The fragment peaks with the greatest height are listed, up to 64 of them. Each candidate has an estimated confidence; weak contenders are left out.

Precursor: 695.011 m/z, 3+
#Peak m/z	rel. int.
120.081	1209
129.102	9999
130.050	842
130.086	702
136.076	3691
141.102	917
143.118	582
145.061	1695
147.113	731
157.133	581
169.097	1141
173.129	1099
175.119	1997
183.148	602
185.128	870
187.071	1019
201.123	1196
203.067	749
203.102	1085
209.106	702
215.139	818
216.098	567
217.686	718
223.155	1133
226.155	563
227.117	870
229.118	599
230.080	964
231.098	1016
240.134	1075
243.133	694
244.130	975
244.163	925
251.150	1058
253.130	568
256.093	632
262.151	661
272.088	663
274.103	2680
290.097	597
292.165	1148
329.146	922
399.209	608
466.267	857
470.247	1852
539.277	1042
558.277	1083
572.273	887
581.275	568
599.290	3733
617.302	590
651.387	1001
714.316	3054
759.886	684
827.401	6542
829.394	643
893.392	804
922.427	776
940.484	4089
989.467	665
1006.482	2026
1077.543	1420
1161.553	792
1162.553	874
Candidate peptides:
1. SGEYKVDNLHIIDEAHSR 99%
Mods: none
Elemental formula: C89H139N27O31
Calculated monoisotopic mass: 2082.0130 Da
Source protein: Uncharacterized protein (AA0117_g11690, A0A177D8S8)
Position in protein: 171-188
Order taken from the database: S1-G2, Y4-K5, V6-N8
Labelled peaks: 136.08 immonium Y; 145.06 b2; 175.12 y1; 187.07 int. GE; 201.12 int. ID-CO; 223.16 int. LH-CO; 227.12 y4-NH3(2+); 229.12 int. ID; 251.15 int. LH; 256.09 b3-H2O; 262.15 y2; 274.10 b3; 292.17 int. YK; 329.15 int. VDN; 399.21 y3; 470.25 y4; 539.28 y9(2+); 572.27 b10(2+); 581.28 y5-H2O; 599.29 y5; 714.32 y6; 759.89 y13(2+); 827.40 y7; 893.39 b8; 940.48 y8; 1006.48 b9; 1077.54 y9

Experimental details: Protein cleavage by trypsin. The instrument was Q Exactive.